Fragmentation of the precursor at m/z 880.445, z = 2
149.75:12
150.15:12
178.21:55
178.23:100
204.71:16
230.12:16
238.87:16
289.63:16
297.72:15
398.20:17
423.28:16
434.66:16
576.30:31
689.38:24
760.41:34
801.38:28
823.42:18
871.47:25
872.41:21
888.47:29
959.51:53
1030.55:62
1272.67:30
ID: SAAEEK(gg)AAQALSVQDK (confidence 99%)
Modified residues: a diglycine remnant of ubiquitin on K6
Theoretical neutral mass: 1758.8748 Da
Matched intensity: 53%
Backbone bonds with an ion: 8 of 15
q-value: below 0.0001
Protein: Reduced folate transporter (SLC19A1, P41440)
Residues: 474-489
Protein's organism: Homo sapiens
Order taken from the database: S1-A3, S12-K16
Fragment ions: 230.12 (b3) | 576.30 (y5) | 689.38 (y6) | 760.41 (y7) | 801.38 (b7) | 871.47 (y8-NH3) | 872.41 (b8) | 888.47 (y8) | 959.51 (y9) | 1030.55 (y10) | 1272.67 (y11)

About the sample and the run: Biological source: Homo sapiens. The sample: strain: HEK293T; material: cells; extract: K-ε-GG ubiquitin remnant peptide enrichment. Proteins were proteolysed with trypsin. Measured on Orbitrap Fusion Lumos (HCD).